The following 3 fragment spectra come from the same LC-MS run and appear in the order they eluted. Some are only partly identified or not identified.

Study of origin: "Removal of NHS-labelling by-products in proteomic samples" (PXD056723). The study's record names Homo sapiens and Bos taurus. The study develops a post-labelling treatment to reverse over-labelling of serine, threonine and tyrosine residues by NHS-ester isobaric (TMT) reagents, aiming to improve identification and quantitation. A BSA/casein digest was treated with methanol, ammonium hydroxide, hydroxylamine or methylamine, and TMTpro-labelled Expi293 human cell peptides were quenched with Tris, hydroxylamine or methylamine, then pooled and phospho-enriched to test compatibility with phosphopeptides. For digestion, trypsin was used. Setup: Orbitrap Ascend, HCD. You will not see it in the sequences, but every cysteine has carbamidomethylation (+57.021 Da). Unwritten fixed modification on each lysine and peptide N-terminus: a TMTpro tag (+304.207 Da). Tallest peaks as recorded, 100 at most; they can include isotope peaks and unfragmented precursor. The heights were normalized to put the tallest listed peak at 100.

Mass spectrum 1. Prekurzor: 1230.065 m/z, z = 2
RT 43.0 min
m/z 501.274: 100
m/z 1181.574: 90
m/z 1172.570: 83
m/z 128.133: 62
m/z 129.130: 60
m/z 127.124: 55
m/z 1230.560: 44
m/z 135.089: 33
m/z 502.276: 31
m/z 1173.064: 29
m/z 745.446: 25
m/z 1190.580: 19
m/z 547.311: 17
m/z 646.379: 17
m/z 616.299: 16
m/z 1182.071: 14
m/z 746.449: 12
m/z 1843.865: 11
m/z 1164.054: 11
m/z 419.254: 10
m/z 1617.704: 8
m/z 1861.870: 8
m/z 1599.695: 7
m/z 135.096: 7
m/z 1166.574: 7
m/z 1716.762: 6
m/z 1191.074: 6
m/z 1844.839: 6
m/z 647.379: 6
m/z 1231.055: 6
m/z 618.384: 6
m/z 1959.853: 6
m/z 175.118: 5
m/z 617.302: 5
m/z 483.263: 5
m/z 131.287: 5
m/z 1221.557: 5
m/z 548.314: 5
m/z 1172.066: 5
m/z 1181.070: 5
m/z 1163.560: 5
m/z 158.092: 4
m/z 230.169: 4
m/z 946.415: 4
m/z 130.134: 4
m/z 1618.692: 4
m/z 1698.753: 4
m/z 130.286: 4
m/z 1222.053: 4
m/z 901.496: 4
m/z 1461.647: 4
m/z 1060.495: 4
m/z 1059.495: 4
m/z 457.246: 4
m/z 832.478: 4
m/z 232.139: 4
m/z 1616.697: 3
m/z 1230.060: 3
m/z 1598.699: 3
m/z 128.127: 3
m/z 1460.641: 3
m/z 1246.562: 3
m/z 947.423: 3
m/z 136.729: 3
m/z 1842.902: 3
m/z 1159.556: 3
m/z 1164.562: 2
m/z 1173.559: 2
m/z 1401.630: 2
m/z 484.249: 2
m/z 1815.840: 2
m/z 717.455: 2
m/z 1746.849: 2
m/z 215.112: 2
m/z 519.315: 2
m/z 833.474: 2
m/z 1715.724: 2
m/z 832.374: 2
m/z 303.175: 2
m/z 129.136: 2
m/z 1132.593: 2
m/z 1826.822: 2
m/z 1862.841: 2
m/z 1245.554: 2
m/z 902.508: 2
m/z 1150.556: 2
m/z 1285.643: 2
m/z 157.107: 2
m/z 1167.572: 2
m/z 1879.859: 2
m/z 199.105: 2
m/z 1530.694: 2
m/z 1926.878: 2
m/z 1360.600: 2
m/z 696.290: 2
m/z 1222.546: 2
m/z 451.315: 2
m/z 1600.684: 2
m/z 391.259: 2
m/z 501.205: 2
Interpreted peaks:
175.12,y1
232.14,y2
303.18,y3
501.27,y5
616.30,y6
832.37,y8
946.42,y9
1059.50,y10
1245.55,y12
1460.64,y14
419.25,b1
547.31,b2
646.38,b3
745.45,b4
832.48,b5
157.11,y1-H2O
158.09,y1-NH3
215.11,y2-NH3
483.26,y5-H2O
484.25,y5-NH3
1616.70,y16-H3PO4
901.50,b6-H3PO4
391.26,a1
519.32,a2
618.38,a3
717.46,a4
1181.07,p-H3PO4²⁺
1221.56,p-NH3²⁺
1230.06,p²⁺
199.11,internal-PT
127.12,reporter ion
128.13,reporter ion
128.13,reporter ion
129.13,reporter ion
129.14,reporter ion
130.13,reporter ion
502.28,y5 M+1
548.31,b2 M+1
617.30,y6 M+1
647.38,b3 M+1
746.45,b4 M+1
833.47,b5 M+1
947.42,y9 M+1
1060.50,y10 M+1
1222.05,p-NH3²⁺ M+1
1222.55,p-NH3²⁺ M+2
1246.56,y12 M+1
1461.65,y14 M+1
Interpretation: NQVVSS[+79.9663]TNGELNTDDPTAGR
Reliability: 0.90
Modified residues: phosphorylation on S6
Share of listed intensity explained: 52%
Order taken from the database: T7-N8, G9-E10, T13-D14, P16-T17

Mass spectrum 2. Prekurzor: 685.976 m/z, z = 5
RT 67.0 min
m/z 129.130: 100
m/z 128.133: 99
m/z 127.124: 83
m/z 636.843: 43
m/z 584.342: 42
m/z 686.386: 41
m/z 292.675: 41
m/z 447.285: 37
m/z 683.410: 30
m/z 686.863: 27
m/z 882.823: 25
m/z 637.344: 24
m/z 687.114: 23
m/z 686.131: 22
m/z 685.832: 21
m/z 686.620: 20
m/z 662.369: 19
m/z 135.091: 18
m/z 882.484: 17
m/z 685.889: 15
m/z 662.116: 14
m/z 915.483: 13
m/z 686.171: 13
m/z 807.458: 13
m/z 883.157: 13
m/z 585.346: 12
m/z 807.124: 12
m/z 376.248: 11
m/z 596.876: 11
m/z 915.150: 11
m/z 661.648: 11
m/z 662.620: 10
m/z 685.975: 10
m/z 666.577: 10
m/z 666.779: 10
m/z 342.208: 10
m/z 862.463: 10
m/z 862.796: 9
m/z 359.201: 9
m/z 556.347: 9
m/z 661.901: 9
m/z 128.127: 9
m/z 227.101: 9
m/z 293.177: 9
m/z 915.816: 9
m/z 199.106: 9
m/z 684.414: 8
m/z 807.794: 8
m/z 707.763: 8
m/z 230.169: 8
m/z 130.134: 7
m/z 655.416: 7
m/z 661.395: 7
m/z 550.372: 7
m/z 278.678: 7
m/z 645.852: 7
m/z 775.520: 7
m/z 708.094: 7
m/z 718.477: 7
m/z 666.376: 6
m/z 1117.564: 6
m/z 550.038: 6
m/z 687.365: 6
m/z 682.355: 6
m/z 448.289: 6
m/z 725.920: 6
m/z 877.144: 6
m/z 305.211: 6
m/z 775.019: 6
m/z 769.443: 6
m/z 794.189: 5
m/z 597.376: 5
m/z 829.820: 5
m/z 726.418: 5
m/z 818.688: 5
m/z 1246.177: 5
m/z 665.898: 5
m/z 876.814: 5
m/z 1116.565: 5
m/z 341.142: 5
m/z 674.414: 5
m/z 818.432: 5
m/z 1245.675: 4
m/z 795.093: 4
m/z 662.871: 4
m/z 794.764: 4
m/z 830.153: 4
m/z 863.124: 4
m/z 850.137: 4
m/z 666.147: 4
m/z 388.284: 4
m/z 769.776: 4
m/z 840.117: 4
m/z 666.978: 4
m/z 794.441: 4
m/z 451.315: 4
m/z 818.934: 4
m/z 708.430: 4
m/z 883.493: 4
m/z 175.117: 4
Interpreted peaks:
451.32,y1
718.48,y7²⁺
775.02,y8²⁺
550.04,y9³⁺
707.76,y13³⁺
915.15,y18³⁺
376.25,b1
447.29,b2
584.34,b3
292.68,b3²⁺
683.41,b4
342.21,b4²⁺
556.35,a3
655.42,a4
666.38,p-H3PO4⁵⁺
685.98,p⁵⁺
341.14,internal-PEN
305.21,cleaved tag
127.12,reporter ion
128.13,reporter ion
128.13,reporter ion
129.13,reporter ion
130.13,reporter ion
293.18,b3²⁺ M+1
448.29,b2 M+1
550.37,y9³⁺ M+1
585.35,b3 M+1
666.58,p-H3PO4⁵⁺ M+1
666.78,p-H3PO4⁵⁺ M+2
666.98,p-H3PO4⁵⁺ M+3
684.41,b4 M+1
686.17,p⁵⁺ M+1
708.09,y13³⁺ M+1
708.43,y13³⁺ M+2
775.52,y8²⁺ M+1
915.48,y18³⁺ M+1
915.82,y18³⁺ M+2
Interpretation: AAHVPENS[+79.9663]DTEQDVLTVKPVRK
Reliability: 0.70
Close rivals: AAHVPENSDT[+79.9663]EQDVLTVKPVRK, 0.30
The site of the modification is ambiguous.

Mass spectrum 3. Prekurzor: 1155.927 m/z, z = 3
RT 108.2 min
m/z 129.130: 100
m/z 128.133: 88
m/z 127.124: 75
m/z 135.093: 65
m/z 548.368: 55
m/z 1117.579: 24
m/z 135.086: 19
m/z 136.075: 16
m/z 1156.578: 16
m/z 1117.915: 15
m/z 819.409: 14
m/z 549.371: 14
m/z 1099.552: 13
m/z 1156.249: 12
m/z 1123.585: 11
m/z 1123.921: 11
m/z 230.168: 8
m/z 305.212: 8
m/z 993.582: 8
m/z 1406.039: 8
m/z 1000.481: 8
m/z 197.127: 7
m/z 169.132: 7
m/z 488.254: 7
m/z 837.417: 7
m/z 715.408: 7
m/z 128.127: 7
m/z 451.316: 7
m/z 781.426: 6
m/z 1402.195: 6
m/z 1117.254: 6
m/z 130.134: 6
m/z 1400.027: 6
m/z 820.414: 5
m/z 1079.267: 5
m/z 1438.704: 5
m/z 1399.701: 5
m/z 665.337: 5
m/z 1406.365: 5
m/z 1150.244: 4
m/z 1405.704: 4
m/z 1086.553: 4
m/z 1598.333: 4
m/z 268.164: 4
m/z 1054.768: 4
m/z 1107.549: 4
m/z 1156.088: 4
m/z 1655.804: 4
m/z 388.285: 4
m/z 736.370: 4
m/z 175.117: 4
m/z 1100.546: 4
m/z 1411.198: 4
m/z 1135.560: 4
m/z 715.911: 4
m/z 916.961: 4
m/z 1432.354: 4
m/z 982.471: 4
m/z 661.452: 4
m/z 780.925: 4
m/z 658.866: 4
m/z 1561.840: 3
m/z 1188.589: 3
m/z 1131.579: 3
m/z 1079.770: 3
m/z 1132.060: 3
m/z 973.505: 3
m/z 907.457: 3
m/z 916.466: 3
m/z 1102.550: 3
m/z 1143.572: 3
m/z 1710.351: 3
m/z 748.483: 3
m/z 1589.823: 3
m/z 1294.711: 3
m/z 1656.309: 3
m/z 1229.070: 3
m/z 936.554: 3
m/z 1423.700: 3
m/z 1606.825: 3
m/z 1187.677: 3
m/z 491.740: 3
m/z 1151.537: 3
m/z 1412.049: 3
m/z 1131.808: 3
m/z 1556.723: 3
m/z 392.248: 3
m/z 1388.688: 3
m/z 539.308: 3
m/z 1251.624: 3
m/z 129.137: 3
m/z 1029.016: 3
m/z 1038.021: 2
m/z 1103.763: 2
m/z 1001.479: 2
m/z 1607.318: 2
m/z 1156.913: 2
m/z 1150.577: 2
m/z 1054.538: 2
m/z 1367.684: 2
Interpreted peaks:
451.32,y1
548.37,y2
661.45,y3
748.48,y4
936.55,y6
993.58,y7
1294.71,y10
392.25,b1
539.31,b2
1187.68,b5
658.87,b6²⁺
715.41,b7²⁺
780.93,b8²⁺
916.47,b11-H3PO4²⁺
1150.24,p-NH3³⁺
305.21,cleaved tag
127.12,reporter ion
128.13,reporter ion
128.13,reporter ion
129.13,reporter ion
129.14,reporter ion
130.13,reporter ion
549.37,y2 M+1
715.91,b7²⁺ M+1
781.43,b8²⁺ M+1
916.96,b11-H3PO4²⁺ M+1
1150.58,p-NH3³⁺ M+1
Interpretation: SFSKEELMSS[+79.9663]DLEETAGSTSIPK
Reliability: 0.45
Close rivals: SFSKEELMS[+79.9663]SDLEETAGSTSIPK, 0.40
The site of the modification is ambiguous.